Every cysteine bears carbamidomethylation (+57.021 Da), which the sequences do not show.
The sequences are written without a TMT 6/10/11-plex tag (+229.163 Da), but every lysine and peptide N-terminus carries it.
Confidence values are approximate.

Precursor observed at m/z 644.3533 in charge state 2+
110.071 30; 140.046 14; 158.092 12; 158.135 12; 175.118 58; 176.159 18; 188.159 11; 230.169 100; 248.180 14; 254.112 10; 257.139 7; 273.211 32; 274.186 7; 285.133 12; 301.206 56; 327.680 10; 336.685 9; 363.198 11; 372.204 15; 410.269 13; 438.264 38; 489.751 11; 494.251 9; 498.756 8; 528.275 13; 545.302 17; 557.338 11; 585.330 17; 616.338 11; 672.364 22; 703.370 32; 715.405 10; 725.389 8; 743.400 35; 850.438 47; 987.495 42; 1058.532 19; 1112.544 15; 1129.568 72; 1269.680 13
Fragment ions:
- 175.12: y1 +R
- 274.19: y2 +V
- 545.30: y5 +PSS
- 616.34: y6 +A
- 703.37: y7 +S
- 850.44: y8 +F
- 987.50: y9 +H
- 494.25: y9^2
- 301.21: b1 +A
- 438.26: b2 +H
- 585.33: b3 +F
- 672.36: b4 +S
- 743.40: b5 +A
- 372.20: b5^2
- 158.09: y1-NH3
- 528.28: y5-NH3
- 725.39: b5-H2O
- 363.20: b5-H2O^2
- 498.76: b8-H2O^2
- 273.21: a1
- 410.27: a2
- 557.34: a3
- 715.41: a5
- 257.14: int HF-CO
- 285.13: int HF
- 110.07: Imm-H
- 230.17: tag ion
Plausible peptides:
* AHFSAPSSVR	firm, 99%
Calculated monoisotopic mass: 1286.6934 Da; Share of listed intensity explained: 75%; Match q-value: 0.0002; Source protein: KOW domain-containing protein (NEMVEDRAFT_v1g236320, A7RGT2); Protein's organism: Nematostella vectensis; Neutral mass: 1286.692 Da; Order not fixed by the main ion series: P6-S8

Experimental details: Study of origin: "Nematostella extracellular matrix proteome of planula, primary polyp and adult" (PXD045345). The sample analysed here came from Nematostella vectensis. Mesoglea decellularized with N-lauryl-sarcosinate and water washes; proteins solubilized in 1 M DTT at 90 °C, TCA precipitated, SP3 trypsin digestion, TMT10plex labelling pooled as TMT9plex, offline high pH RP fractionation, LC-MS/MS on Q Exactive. Recorded for this sample: material: decellularized mesoglea (extracellular matrix). Peptides were generated by digestion with trypsin. MS/MS acquired on Q Exactive.